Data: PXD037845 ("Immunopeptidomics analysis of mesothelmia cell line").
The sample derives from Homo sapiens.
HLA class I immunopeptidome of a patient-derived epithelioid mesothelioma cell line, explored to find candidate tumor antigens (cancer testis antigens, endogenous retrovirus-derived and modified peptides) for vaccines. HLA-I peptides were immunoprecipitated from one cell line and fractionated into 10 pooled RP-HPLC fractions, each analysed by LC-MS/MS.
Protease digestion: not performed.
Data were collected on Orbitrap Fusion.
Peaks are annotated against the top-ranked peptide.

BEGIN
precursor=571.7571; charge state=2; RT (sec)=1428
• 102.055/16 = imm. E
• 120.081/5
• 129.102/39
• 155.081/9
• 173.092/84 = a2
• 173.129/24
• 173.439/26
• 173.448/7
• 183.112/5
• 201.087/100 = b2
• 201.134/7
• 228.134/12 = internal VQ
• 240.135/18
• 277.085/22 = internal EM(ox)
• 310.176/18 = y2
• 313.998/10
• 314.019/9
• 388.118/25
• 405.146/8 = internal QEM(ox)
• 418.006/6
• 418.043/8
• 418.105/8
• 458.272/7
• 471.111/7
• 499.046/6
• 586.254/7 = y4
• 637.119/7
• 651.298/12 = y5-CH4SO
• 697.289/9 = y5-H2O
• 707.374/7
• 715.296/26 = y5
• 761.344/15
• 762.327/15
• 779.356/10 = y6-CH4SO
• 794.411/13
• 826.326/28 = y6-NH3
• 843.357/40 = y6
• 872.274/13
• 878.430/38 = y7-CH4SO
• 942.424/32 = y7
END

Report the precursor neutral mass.
Neutral mass = 2 × (m/z − 1.00728) = 1141.500 Da.

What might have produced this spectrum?
AEVQEM(ox)EKY 99%

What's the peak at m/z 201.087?
m/z: 201.087 | Ion: b2 | Description: the first 2 residues (AE), charge 1+

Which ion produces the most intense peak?
The peak at m/z 201.087 is b2: the first 2 residues (AE), charge 1+.

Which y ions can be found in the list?
y2, y4, y5, y6 and y7.